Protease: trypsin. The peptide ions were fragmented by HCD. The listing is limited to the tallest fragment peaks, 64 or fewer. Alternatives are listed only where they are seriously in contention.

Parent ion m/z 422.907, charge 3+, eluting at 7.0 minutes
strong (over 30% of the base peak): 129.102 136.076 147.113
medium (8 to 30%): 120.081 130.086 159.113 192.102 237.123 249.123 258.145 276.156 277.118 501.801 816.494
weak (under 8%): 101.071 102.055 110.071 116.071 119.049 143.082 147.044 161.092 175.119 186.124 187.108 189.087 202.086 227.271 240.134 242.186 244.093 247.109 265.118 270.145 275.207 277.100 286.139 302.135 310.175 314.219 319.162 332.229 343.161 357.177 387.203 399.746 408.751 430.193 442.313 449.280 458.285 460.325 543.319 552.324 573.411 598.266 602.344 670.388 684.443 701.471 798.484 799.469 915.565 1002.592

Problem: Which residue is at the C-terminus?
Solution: K, lysine.

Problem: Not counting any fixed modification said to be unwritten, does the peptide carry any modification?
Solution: Modifications to report: none.

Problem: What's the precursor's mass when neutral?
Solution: 1265.699 Da [(m/z − 1.00728) × 3].

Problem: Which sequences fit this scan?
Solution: YTSVDQLKGKK [almost certain]

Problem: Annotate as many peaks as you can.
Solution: imm(Y) (136.076), y1 (147.113), y1-H2O (129.102), SV-CO internal (159.113), y1-NH3 (130.086), y7 (816.494), a2 (237.123), y9^2 (501.801), y3 (332.229), y10^2 (552.324), y7^2 (408.751), y8^2 (458.285), DQ internal (244.093), TS-CO internal (161.092), y5 (573.411), y4 (460.325), SV internal (187.108), TS internal (189.087), y8 (915.565), y3-H2O (314.219), y6 (701.471), y6-NH3 (684.443), b2 (265.118), LK internal (242.186), y4-H2O (442.313), y7-NH3 (799.469), y7-H2O (798.484), DQL internal (357.177), y10-H2O^2 (543.319), y7-H2O^2 (399.746), KG internal (186.124), SVDQ internal (430.193), y9 (1002.592), b2-H2O (247.109), VDQ internal (343.161), imm(Q) (101.071), SVD internal (302.135), y8-H2O^2 (449.280), y2 (275.207)

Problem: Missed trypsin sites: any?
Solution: 2 (after K8 and K10).

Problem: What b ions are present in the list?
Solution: b2.

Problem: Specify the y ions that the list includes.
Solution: y1, y2, y3, y4, y5, y6, y7, y8, y9 and y10.

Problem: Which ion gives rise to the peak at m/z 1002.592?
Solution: That's y9 at m/z 1002.592, in other words the last 9 residues (SVDQLKGKK), charge 1+.